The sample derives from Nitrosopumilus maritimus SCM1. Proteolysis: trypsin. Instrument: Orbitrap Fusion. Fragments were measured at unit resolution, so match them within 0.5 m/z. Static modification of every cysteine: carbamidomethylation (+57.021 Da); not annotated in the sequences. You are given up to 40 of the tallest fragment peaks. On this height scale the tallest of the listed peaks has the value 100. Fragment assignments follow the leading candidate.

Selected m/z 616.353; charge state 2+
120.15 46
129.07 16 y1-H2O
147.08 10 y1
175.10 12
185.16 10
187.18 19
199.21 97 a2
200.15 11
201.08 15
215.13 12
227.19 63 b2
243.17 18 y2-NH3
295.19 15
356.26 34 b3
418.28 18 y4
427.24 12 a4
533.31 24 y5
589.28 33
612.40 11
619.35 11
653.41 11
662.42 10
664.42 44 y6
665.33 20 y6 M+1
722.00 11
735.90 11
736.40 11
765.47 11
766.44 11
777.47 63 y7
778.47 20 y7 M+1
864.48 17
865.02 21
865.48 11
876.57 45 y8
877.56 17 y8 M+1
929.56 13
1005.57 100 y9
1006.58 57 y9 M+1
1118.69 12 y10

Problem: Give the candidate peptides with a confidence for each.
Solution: LLEVLMDSALK (prob. 99%)

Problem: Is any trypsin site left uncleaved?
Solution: The peptide contains none.

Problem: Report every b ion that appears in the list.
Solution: b2 and b3.